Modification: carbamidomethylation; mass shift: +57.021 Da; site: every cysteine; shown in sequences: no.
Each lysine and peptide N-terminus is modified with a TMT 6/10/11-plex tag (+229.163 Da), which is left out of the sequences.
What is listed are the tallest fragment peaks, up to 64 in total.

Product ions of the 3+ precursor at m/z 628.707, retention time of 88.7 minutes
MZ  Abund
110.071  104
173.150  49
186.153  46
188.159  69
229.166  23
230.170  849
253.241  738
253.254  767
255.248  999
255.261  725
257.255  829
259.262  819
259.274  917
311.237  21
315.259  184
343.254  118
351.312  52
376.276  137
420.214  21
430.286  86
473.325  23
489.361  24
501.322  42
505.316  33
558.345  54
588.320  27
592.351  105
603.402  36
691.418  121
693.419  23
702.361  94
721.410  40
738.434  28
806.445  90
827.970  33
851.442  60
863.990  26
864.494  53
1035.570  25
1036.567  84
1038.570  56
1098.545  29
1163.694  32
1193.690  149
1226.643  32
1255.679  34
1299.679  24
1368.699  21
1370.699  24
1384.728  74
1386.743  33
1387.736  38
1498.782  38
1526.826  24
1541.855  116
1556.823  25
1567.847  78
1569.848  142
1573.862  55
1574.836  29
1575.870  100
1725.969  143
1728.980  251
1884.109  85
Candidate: ISAGYKDVSEK 90%
Modifications: only the fixed ones; Calculated mass: 1883.0973 Da; Explained intensity: 22%; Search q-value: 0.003; From protein: NADH dehydrogenase (Ubiquinone) Fe-S protein 8 (MGAL_10B048835, A0A8B6F6S0); Protein positions: 34-44; Taxon: Mytilus galloprovincialis; Observed mass: 1883.099 Da; Order not fixed by the main ion series: none
Assigned peaks:
intact tag	230.170
a1	315.259
b7	1193.690
y1	376.276
y4	691.418
b1	343.254
y10	1541.855
y3	592.351
y5	806.445
b2	430.286
precursor	1884.109
b4	558.345
b3	501.322
b5	721.410
y2	505.316
y6	1163.694
a3	473.325

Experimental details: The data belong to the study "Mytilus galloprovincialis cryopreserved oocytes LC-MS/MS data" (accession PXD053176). The sample originates from Mytilus galloprovincialis. The protein sample was treated with trypsin for digestion. MS/MS acquired on LTQ Orbitrap Elite.